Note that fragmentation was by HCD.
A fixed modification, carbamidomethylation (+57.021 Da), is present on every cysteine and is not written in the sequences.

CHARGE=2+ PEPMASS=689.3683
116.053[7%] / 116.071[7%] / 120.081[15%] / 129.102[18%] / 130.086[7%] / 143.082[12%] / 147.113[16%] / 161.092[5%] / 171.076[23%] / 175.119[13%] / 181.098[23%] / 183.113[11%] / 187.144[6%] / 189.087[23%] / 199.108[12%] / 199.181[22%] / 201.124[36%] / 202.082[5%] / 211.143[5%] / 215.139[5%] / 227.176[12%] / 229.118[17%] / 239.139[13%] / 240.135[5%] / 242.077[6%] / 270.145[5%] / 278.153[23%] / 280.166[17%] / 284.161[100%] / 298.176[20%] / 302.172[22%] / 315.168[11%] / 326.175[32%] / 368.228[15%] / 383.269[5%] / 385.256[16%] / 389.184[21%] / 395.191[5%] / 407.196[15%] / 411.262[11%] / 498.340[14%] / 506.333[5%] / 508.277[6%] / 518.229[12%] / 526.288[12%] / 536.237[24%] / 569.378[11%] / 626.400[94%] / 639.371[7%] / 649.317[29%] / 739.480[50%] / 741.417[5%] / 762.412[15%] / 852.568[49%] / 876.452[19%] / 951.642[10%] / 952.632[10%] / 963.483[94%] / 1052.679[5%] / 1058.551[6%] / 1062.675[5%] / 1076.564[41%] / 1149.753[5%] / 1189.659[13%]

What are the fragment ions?
284.161 -> b3-H2O, 963.483 -> y8, 1076.564 -> y9, 201.124 -> internal LS, 649.317 -> y5, 536.237 -> y4, 171.076 -> b2-H2O, 278.153 -> y2, 189.087 -> b2, 302.172 -> b3, 199.181 -> internal LL-CO, 389.184 -> y3-H2O, 876.452 -> y7, 129.102 -> y1-H2O, 147.113 -> y1, 762.412 -> y6, 407.196 -> y3, 1189.659 -> y10, 227.176 -> internal LL, 518.229 -> y4-H2O, 315.168 -> internal LSN, 183.113 -> internal LS-H2O, 130.086 -> y1-NH3, 1058.551 -> y9-H2O, 187.144 -> internal TL-CO, 161.092 -> a2, 215.139 -> internal TL, 202.082 -> internal SN

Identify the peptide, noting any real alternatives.
STLLSNLLEEMK
Estimated probability: 0.99

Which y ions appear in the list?
y1, y2, y3, y4, y5, y6, y7, y8, y9 and y10.

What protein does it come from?
AP-3 complex subunit delta-1 (AP3D1, O14617), residues 1136 to 1147.